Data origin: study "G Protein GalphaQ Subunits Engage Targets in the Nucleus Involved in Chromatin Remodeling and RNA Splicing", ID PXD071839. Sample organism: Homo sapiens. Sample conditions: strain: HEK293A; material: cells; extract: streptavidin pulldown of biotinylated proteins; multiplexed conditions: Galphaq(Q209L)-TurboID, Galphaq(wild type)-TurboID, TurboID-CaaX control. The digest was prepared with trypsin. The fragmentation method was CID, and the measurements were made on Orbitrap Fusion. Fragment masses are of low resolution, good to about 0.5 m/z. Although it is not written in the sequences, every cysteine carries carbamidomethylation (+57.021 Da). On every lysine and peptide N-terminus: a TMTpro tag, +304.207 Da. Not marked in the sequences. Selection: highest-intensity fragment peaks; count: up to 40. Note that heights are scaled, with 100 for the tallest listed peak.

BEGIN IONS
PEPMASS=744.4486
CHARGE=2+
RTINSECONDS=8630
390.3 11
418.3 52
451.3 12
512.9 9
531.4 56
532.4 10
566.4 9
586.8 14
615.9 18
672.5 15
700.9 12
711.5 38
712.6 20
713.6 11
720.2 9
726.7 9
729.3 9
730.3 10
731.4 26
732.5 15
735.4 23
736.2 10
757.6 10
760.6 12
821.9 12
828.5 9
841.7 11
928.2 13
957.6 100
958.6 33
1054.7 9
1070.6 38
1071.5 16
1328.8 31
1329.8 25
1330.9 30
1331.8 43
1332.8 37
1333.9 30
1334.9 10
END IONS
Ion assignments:
y7+: 731.4
y9+ +PE: 957.6
y10+ +I: 1070.6
b1+ +L: 418.3
b2+ +I: 531.4
b4+ +PE: 757.6
b5+ +A: 828.5
b7+ +LL: 1054.7
a1+: 390.3
precursor-H2O++: 735.4
b2+ iso1: 532.4
y7+ iso1: 732.5
y9+ iso1: 958.6
y10+ iso1: 1071.5
Suggested sequence: LIPEALLAGMR, probability 99%
Elemental formula: C61[13C]7H119N15[15N]2O17S
Calculated monoisotopic mass: 1486.8866 Da
Precursor error: -2.7 ppm
Intensity explained: 47%
Bonds covered: 5 of 10
Protein: BEN domain-containing protein 3 (BEND3, Q5T5X7)
Position in protein: 77-87
Organism: Homo sapiens
Precursor neutral mass: 1486.883 Da